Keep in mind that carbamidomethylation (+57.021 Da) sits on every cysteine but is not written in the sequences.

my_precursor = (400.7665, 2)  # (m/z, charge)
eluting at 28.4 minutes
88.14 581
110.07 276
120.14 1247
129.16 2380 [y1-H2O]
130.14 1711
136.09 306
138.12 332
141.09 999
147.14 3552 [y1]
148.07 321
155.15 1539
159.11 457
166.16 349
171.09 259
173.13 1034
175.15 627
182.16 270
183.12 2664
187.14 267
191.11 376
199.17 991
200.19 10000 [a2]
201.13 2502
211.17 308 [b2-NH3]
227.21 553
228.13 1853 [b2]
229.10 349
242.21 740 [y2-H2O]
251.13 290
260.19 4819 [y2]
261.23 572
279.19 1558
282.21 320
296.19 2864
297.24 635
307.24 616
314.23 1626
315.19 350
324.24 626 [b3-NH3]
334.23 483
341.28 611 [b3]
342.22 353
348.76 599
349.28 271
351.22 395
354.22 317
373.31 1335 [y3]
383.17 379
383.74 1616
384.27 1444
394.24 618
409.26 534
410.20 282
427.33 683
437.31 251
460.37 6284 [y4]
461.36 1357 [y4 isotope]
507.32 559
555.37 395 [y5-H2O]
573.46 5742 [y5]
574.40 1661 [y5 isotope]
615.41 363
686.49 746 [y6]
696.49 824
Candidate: NLISIIK (99%)
PTMs: none
Elemental formula: C37H69N9O10
Monoisotopic mass: 799.5167 Da
Error: +2.1 ppm
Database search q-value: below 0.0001
Taxon: Nitrosopumilus maritimus
Residues the ladder does not order: none

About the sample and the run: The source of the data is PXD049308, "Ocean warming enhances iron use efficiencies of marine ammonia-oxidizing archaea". The sample was obtained from Nitrosopumilus maritimus SCM1. Conditions of this sample: strain: SCM1; material: whole cells; medium: trace metal clean medium with 1 mM ammonia. Peptides were produced with trypsin as the protease. Mass spectrometer used: Orbitrap Fusion. Fragment masses are of low resolution, good to about 0.5 m/z.